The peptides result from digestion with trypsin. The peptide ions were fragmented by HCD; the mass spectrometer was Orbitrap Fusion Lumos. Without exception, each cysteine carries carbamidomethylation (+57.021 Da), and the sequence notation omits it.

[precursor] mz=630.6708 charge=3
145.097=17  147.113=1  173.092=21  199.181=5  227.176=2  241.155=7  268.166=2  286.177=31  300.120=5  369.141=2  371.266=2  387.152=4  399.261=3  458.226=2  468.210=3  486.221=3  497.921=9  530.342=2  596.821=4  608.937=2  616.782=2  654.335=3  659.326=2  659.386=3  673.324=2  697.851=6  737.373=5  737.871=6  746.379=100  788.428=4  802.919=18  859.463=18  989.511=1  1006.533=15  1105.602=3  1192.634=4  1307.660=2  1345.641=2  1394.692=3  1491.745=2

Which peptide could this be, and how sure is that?
1. TALLPSDSVFAEERNLK (prob. 0.99)

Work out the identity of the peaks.
m/z 147.113: y1
m/z 530.342: y4
m/z 659.386: y5
m/z 788.428: y6
m/z 859.463: y7
m/z 1006.533: y8
m/z 1105.602: y9
m/z 1192.634: y10
m/z 596.821: y10^2+
m/z 1307.660: y11
m/z 654.335: y11^2+
m/z 1394.692: y12
m/z 697.851: y12^2+
m/z 1491.745: y13
m/z 746.379: y13^2+
m/z 802.919: y14^2+
m/z 173.092: b2
m/z 286.177: b3
m/z 399.261: b4
m/z 989.511: y8-17
m/z 737.373: y13-18^2+
m/z 737.871: y13-17^2+
m/z 268.166: b3-18
m/z 145.097: a2
m/z 371.266: a4
m/z 199.181: internal LL-28
m/z 227.176: internal LL
m/z 300.120: internal PSD
m/z 387.152: internal PSDS
m/z 486.221: internal PSDSV